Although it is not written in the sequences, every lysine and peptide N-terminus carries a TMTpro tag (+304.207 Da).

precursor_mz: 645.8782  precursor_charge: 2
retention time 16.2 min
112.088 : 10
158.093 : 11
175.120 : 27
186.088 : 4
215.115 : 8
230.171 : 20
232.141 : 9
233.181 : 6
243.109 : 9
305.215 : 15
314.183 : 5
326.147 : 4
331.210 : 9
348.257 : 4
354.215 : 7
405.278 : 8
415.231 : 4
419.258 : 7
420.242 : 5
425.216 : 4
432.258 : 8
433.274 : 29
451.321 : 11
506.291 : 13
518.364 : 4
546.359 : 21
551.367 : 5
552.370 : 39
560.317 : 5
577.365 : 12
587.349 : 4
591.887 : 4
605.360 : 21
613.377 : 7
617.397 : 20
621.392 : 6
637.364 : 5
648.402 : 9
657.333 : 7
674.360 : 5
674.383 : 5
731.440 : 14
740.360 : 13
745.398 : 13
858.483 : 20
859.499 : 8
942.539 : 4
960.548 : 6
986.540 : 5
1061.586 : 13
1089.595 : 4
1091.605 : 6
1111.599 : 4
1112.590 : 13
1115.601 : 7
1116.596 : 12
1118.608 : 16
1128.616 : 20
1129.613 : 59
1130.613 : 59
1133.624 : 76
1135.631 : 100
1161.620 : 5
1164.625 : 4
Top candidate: QLANQTVGR
Reliability: 99%
Modifications: only the fixed ones | Calculated mass: 1289.7376 Da | Precursor mass error: +3.3 ppm | Matched intensity: 31% | Cleavages seen: 8 of 8 | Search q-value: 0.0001 | Precursor neutral mass: 1289.742 Da | Order not fixed by the main ion series: none
Assigned peaks: 175.120: y1+; 232.141: y2+; 331.210: y3+; 432.258: y4+; 560.317: y5+; 674.360: y6+; 745.398: y7+; 858.483: y8+; 433.274: b1+; 546.359: b2+; 617.397: b3+; 731.440: b4+; 859.499: b5+; 960.548: b6+; 158.093: y1-NH3+; 215.115: y2-NH3+; 314.183: y3-NH3+; 415.231: y4-NH3+; 657.333: y6-NH3+; 942.539: b6-H2O+; 405.278: a1+; 518.364: a2+; 637.364: precursor-NH3++; 112.088: imm. R-NH3; 305.215: tag ion

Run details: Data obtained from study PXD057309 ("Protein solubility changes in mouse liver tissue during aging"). The sample derives from Mus musculus. Cleaved with trypsin. Peptides were fragmented with HCD and the spectra were recorded on Orbitrap Exploris 480.